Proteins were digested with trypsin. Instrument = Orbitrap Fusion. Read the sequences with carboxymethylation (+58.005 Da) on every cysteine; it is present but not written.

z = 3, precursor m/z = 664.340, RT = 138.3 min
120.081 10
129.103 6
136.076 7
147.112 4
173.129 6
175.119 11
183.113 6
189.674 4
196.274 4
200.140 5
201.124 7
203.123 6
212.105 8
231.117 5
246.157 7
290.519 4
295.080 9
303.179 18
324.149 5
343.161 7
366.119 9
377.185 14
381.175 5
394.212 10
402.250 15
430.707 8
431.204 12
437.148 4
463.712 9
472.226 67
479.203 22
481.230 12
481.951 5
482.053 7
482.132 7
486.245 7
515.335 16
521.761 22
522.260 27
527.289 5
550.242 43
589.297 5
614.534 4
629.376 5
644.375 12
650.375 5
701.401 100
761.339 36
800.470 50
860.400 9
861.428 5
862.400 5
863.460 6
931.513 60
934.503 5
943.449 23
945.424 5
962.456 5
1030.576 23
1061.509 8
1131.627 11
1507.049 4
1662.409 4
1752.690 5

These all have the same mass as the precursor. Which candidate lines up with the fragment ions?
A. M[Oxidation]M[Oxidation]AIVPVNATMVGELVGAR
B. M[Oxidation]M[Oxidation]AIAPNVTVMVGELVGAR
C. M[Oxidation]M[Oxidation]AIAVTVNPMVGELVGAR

(B)

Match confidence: near certain
Peak labels:
701.401	y7
931.513	y9
800.470	y8
550.242	b5
761.339	b7
943.449	b9-H2O
1030.576	y10
479.203	b4
303.179	y3
515.335	y5
402.250	y4
644.375	y6
175.119	y1
1131.627	y11
366.119	b3
295.080	b2
860.400	b8
212.105	internal PN
201.124	internal VT
486.245	b5-CH4SO
246.157	y2
203.123	internal VM-CO
183.113	internal VT-H2O
173.129	internal VT-CO
231.117	internal VM